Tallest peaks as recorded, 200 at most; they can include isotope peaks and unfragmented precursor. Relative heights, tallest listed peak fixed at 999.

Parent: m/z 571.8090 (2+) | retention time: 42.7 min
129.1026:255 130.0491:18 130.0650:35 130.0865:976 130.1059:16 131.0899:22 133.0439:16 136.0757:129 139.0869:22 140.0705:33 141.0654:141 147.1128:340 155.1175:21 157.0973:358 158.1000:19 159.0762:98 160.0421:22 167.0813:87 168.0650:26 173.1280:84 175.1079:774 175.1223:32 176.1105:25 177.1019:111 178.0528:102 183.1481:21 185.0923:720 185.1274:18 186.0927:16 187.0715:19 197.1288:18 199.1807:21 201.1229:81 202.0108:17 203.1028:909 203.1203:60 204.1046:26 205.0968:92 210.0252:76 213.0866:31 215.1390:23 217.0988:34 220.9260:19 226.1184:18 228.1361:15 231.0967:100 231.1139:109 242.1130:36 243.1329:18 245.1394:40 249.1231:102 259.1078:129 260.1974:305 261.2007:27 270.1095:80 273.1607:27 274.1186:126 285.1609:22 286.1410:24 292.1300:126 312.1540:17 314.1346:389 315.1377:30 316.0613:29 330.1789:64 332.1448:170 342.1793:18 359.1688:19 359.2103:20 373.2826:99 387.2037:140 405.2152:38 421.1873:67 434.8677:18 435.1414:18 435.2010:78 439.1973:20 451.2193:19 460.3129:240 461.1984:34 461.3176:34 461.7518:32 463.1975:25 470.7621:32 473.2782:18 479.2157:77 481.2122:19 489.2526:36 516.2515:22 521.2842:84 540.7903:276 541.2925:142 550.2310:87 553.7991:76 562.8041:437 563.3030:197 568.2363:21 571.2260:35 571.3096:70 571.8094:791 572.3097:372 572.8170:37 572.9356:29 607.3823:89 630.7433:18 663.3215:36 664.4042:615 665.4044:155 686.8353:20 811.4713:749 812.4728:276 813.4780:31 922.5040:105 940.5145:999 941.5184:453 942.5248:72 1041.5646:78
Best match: TTEFGFSILK (secure)
Modifications: none
Elemental formula: C54H83N11O16
Explained intensity: 77%
Cleavages seen: 9 of 9
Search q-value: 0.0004
Protein: RCR-type E3 ubiquitin transferase (DDB_G0284853, Q54P29)
Residues: 851-860
Species: Dictyostelium discoideum
Order not fixed by the main ion series: none
Assignments:
* 940.5145 = y8+
* 130.0865 = y1-NH3+
* 203.1028 = b2+
* 571.8094 = p++
* 175.1079 = a2+
* 811.4713 = y7+
* 185.0923 = b2-H2O+
* 664.4042 = y6+
* 941.5184 = y8+ iso1
* 562.8041 = p-H2O++
* 314.1346 = b3-H2O+
* 572.3097 = p++ iso1
* 147.1128 = y1+
* 260.1974 = y2+
* 812.4728 = y7+ iso1
* 129.1026 = y1-H2O+
* 460.3129 = y4+
* 563.3030 = p-H2O++ iso1
* 332.1448 = b3+
* 665.4044 = y6+ iso1
* 292.1300 = int(GFS)
* 274.1186 = int(GFS-H2O)
* 177.1019 = int(FG-CO)
* 922.5040 = y8-H2O+
* 231.0967 = int(TE)
* 373.2826 = y3+
* 205.0968 = int(FG)
* 607.3823 = y5+
* 173.1280 = int(SI-CO)
* 521.2842 = y9++
* 201.1229 = int(SI)
* 1041.5646 = y9+
* 479.2157 = b4+
* 942.5248 = y8+ iso2
* 405.2152 = int(GFSI)
* 461.3176 = y4+ iso1
* 461.1984 = b4-H2O+
* 470.7621 = y8++
* 461.7518 = y8-H2O++
* 813.4780 = y7+ iso2
* 213.0866 = int(TE-H2O)
* 315.1377 = b3-H2O+ iso1
* 261.2007 = y2+ iso1
* 204.1046 = b2+ iso1
* 176.1105 = a2+ iso1
* 131.0899 = y1-NH3+ iso1
* 439.1973 = int(FGFS)
* 481.2122 = int(EFGF)
* 451.2193 = a4+

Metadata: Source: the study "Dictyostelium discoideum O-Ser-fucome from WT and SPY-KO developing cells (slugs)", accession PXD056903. Sample origin: Dictyostelium discoideum. Sample conditions: strain: AX3; genotype: wild type; treatment: immunoprecipitation with anti-O-Ser-fucose antibody; extract: anti-FOS immunoprecipitate. Proteins were subjected to digestion with trypsin. Mass spectrometer Q Exactive Plus, fragmentation HCD.